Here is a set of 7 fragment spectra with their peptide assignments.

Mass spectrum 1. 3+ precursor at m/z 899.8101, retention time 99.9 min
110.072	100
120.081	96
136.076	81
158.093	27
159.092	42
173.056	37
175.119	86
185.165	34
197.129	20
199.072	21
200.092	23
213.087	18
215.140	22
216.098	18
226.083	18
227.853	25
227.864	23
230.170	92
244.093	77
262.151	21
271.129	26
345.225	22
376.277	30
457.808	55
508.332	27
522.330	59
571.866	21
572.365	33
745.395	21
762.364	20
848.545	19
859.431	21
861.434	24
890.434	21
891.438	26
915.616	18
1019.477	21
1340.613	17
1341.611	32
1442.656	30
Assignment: (+229.16)-K(+229.16)LVDEVFNNAMDVLTEEDR as its M+2 isotope
Estimated probability: 90%
Formula: C111[13C]8H193N27[15N]2O39S; Theoretical neutral mass: 2694.3940 Da; Protein: RNA helicase (Mtr4, Q9Y134); Protein's organism: Drosophila melanogaster; Order not shown by the fragments: K1-D4, F7-D12, L14-D18
Identified fragments:
175.119: y1
762.364: y6
861.434: y7
457.808: b4^2
522.330: b5^2
571.866: b6^2
158.093: y1-NH3
120.081: F immonium
230.170: whole tag
572.365: b6^2 M+1

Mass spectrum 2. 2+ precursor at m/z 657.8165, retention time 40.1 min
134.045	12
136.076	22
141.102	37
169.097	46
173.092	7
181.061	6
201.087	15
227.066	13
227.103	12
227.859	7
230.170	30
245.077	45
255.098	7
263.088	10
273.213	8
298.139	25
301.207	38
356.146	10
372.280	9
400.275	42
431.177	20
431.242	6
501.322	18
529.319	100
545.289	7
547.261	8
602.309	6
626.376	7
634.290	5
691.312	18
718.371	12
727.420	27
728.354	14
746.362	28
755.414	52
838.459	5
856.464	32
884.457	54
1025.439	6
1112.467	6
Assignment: (+229.16)-AVEPEEPAED
Estimated probability: 99%
Formula: C53[13C]4H88N11[15N]O23; Theoretical neutral mass: 1313.6190 Da; Order not shown by the fragments: P7-A8
Identified fragments:
134.045: y1
263.088: y2
431.177: y4
301.207: b1
400.275: b2
529.319: b3
626.376: b4
755.414: b5
884.457: b6
245.077: y2-H2O
273.213: a1
372.280: a2
501.322: a3
727.420: a5
856.464: a6
141.102: int PA-CO
169.097: int PA
173.092: int AE-CO
201.087: int AE
227.103: int EP
298.139: int EPA
356.146: int EPE
230.170: whole tag

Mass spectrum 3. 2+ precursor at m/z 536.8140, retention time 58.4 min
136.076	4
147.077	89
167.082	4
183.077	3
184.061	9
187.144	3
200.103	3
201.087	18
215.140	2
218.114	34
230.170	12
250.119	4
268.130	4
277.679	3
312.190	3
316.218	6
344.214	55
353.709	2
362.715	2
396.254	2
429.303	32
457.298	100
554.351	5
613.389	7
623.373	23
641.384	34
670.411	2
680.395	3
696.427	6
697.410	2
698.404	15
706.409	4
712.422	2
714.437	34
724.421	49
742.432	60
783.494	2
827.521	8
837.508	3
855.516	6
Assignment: (+229.16)-NLPSTIAQ
Estimated probability: 99%
Formula: C44[13C]4H82N11[15N]O15; Theoretical neutral mass: 1071.6127 Da; Protein: Prohibitin 1 (Phb1, P24156); Protein's organism: Drosophila melanogaster; Order not shown by the fragments: none
Identified fragments:
147.077: y1
218.114: y2
344.214: b1
457.298: b2
554.351: b3
641.384: b4
742.432: b5
855.516: b6
200.103: y2-H2O
201.087: y2-NH3
623.373: b4-H2O
724.421: b5-H2O
837.508: b6-H2O
316.218: a1
429.303: a2
613.389: a4
714.437: a5
827.521: a6
187.144: int TI-CO
215.140: int TI
230.170: whole tag

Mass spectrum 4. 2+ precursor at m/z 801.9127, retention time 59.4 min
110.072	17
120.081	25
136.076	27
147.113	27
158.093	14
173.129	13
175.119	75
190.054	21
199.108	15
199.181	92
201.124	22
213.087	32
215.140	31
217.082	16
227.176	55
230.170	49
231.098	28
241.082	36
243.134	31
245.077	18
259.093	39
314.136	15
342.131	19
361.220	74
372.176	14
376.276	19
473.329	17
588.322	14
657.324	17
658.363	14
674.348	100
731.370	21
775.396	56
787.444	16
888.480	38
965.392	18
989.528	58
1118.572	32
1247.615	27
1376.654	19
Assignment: LLEEETLTPTDSVR
Estimated probability: 99%
Formula: C68H115N17O27; Theoretical neutral mass: 1601.8148 Da; Protein: RNA polymerase II-associated factor 1 homolog (atms, Q9VN55); Protein's organism: Drosophila melanogaster; Order not shown by the fragments: P9-D11, S12-V13
Identified fragments:
175.119: y1
361.220: y3
674.348: y6
775.396: y7
888.480: y8
989.528: y9
1118.572: y10
1247.615: y11
1376.654: y12
227.176: b2
158.093: y1-NH3
657.324: y6-NH3
199.181: a2
199.108: int TP
213.087: int ET-H2O
215.140: int TL
217.082: int TD
231.098: int ET
241.082: int EE-H2O
243.134: int LE
259.093: int EE
314.136: int PTD
372.176: int LEE

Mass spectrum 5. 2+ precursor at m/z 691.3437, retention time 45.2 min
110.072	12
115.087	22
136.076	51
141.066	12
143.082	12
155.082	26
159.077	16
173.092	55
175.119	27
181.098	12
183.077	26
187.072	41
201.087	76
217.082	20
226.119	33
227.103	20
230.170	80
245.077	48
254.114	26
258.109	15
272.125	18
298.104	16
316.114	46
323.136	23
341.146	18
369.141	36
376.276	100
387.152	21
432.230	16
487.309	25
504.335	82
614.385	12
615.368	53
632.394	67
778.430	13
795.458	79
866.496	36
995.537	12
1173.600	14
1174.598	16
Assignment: EAADEAYQQK(+229.16)
Estimated probability: 99%
Formula: C56[13C]4H93N14[15N]O22; Theoretical neutral mass: 1380.6724 Da; Protein: LD38910p (Dmel\CG8441, Q7K1V1); Protein's organism: Drosophila melanogaster; Order not shown by the fragments: E1-A2
Identified fragments:
376.276: y1
504.335: y2
632.394: y3
795.458: y4
866.496: y5
995.537: y6
201.087: b2
272.125: b3
387.152: b4
487.309: y2-NH3
614.385: y3-H2O
615.368: y3-NH3
778.430: y4-NH3
183.077: b2-H2O
254.114: b3-H2O
369.141: b4-H2O
173.092: a2
115.087: int AA-CO
143.082: int AA
159.077: int AD-CO
187.072: int AD
217.082: int DE-CO
245.077: int DE
258.109: int AAD
298.104: int ADE-H2O
316.114: int ADE
136.076: Y immonium
230.170: whole tag

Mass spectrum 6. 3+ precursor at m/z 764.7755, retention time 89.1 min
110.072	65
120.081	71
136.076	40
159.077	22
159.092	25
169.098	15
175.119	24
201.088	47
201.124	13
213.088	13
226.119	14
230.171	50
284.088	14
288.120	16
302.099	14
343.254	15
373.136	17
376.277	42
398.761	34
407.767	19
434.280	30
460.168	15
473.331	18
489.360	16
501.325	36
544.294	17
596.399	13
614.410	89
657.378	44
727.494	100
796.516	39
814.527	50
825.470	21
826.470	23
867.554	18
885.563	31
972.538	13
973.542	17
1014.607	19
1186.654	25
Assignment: (+229.16)-QDALPAFISTAESLQIK(+229.16) as its M+2 isotope
Estimated probability: 90%
Formula: C98[13C]8H174N22[15N]2O31; Theoretical neutral mass: 2289.2986 Da; Order not shown by the fragments: Q1-A3, P5-A6, I8-Q15
Identified fragments:
376.277: y1
489.360: y2
544.294: b3
657.378: b4
825.470: b6
972.538: b7
120.081: F immonium
230.171: whole tag
826.470: b6 M+1
973.542: b7 M+1

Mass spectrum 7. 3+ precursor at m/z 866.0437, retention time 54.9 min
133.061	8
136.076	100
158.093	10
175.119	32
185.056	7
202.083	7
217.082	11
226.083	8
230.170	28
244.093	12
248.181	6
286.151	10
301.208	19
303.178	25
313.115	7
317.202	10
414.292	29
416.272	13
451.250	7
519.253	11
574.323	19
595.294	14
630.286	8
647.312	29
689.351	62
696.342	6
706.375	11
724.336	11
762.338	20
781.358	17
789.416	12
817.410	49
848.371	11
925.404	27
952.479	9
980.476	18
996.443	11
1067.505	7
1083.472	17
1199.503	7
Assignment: (+229.16)-ALC(+57.02)DQYSENSDSAYDQSEQR as its M+1 isotope
Estimated probability: 99%
Formula: C102[13C]4H160N29[15N]O44S; Theoretical neutral mass: 2594.1030 Da; Order not shown by the fragments: E8-D11, S17-E18
Identified fragments:
175.119: y1
303.178: y2
519.253: y4
647.312: y5
762.338: y6
925.404: y7
996.443: y8
1083.472: y9
301.208: b1
414.292: b2
574.323: b3
689.351: b4
817.410: b5
980.476: b6
1067.505: b7
158.093: y1-NH3
286.151: y2-NH3
630.286: y5-NH3
789.416: a5
952.479: a6
202.083: int NS
217.082: int SE
244.093: int DQ
136.076: Y immonium
230.170: whole tag

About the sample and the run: Sample species: Drosophila melanogaster. The sample: extract: iPOND streptavidin pull-down of EdU-labelled nascent chromatin; multiplexed conditions: EdU pulse and thymidine chase replicates. The digesting enzyme was trypsin. The technique used to fragment the peptides was HCD.